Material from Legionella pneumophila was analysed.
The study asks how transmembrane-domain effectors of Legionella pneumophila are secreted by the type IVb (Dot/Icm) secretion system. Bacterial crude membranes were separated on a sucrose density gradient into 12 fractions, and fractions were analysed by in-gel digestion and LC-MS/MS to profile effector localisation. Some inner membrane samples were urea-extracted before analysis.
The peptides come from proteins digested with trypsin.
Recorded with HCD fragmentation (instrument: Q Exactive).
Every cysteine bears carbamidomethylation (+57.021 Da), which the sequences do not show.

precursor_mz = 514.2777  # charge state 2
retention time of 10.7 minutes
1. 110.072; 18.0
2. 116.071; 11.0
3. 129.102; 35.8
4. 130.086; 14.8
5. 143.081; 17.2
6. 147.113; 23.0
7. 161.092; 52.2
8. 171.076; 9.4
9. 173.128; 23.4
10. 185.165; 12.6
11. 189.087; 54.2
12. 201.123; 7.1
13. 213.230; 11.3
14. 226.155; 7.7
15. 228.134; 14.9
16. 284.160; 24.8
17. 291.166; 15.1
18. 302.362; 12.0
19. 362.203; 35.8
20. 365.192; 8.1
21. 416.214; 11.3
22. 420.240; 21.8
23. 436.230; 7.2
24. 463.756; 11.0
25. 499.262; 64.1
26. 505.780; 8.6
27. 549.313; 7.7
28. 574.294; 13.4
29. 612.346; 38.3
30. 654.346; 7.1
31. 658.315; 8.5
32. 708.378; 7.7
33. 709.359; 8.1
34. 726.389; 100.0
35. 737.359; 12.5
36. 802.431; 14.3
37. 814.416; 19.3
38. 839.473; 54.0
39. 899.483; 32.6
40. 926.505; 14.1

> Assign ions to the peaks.
110.072 imm. H, 129.102 y1-H2O, 130.086 y1-NH3, 147.113 y1, 161.092 a2, 171.076 b2-H2O, 173.128 internal SI-CO, 189.087 b2, 201.123 internal SI, 228.134 internal IN, 284.160 b3-H2O, 291.166 y3, 362.203 y4, 365.192 internal NIH, 416.214 b4, 420.240 y8²⁺, 436.230 internal NIHA, 463.756 y9²⁺, 499.262 y5, 612.346 y6, 708.378 y7-H2O, 709.359 y7-NH3, 726.389 y7, 839.473 y8, 926.505 y9

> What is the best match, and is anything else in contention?
TSINIHAGSK (90%)

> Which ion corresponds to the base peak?
Peak m/z 726.389 -> y7: the last 7 residues (NIHAGSK), charge 1+.